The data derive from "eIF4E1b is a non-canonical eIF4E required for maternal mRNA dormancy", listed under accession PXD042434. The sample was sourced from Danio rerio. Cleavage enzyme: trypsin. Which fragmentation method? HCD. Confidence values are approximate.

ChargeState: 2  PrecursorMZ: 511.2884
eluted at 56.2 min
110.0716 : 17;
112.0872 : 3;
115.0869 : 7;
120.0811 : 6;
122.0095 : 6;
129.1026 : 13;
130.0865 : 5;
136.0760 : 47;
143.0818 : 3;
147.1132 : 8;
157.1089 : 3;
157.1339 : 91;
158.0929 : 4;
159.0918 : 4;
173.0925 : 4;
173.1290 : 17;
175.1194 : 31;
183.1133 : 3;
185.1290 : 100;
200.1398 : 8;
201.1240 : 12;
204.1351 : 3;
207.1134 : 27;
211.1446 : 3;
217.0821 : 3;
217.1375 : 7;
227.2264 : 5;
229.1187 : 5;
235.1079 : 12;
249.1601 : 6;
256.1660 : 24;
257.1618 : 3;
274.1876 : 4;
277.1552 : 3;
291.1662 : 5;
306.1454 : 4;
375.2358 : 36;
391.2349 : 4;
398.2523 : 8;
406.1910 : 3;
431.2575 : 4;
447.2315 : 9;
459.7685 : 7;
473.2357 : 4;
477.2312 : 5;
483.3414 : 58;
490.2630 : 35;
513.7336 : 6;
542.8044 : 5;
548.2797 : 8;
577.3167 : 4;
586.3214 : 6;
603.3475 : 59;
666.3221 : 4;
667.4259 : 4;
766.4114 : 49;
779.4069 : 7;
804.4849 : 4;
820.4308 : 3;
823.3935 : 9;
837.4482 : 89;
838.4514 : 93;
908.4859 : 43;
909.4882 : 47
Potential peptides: {"LAAYIDTVR": 0.50, "LAAYLDTVR": 0.50}
These differ only by I and L, which have the same mass.
Peak identities (top candidate): R-NH3 immonium = 112.09 | int. AA-CO = 115.09 | Y immonium = 136.08 | int. AA = 143.08 | y1-H2O+ = 157.11 | a2+ = 157.13 | y1-NH3+ = 158.09 | int. TV-CO = 173.13 | y1+ = 175.12 | int. TV-H2O = 183.11 | b2+ = 185.13 | int. TV = 201.12 | int. AY-CO = 207.11 | int. DT = 217.08 | int. ID = 229.12 | int. AY = 235.11 | int. YI-CO = 249.16 | b3+ = 256.17 | y2-NH3+ = 257.16 | y2+ = 274.19 | int. YI = 277.16 | int. AAY = 306.15 | y3+ = 375.24 | y4-NH3+ = 473.24 | y4+ = 490.26 | y5-NH3+ = 586.32 | y5+ = 603.35 | y6+ = 766.41 | y7+ = 837.45 | y7+ M+1 = 838.45 | y8+ = 908.49 | y8+ M+1 = 909.49